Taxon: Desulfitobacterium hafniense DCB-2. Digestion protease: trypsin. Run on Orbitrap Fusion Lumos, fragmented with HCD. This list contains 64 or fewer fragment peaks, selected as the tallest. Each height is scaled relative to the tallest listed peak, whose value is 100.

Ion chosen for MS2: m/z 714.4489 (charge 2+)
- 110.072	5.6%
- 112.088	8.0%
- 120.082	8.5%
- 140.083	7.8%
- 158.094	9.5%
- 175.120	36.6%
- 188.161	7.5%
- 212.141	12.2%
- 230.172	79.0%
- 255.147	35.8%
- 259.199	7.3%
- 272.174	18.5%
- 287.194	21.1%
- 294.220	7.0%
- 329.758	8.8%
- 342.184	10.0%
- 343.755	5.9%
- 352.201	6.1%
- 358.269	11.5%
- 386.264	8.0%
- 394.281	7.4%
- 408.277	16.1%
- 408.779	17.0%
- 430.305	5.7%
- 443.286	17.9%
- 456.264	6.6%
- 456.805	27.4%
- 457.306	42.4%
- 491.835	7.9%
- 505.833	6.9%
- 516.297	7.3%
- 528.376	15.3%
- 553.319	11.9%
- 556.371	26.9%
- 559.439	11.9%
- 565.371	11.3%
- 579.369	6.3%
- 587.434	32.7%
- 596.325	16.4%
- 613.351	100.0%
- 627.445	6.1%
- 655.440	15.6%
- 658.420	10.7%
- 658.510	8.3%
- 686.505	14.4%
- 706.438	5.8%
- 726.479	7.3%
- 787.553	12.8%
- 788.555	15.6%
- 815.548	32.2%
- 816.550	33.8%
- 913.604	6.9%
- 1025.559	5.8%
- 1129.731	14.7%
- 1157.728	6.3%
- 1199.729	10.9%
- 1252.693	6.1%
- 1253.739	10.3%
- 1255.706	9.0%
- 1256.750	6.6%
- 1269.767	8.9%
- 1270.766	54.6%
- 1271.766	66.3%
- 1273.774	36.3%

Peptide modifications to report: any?
The answer is yes: a TMT 6/10/11-plex tag on the N-terminus and a TMT 6/10/11-plex tag on K1.

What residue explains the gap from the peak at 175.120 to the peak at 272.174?
It works out to 97.054, which fits proline (P) (residue mass 97.053).

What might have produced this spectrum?
[+229.1629]-K[+229.1629]VEPPFPR 99%

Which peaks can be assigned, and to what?
y_1 = 175.12 | y_2 = 272.17 | y_4 = 516.30 | y_5 = 613.35 | b_1 = 587.43 | b_2 = 686.51 | b_3 = 815.55 | b_4++ = 456.81 | y_1-NH3 = 158.09 | y_2-NH3 = 255.15 | y_5-NH3 = 596.33 | a_1 = 559.44 | a_2 = 658.51 | a_3 = 787.55 | int(PPF) = 342.18 | imm(R-NH3) = 112.09 | imm(F) = 120.08 | whole tag = 230.17 | b_3 isotope = 816.55

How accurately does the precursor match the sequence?
m/z (calc) = 714.4424; error = +9.1 ppm.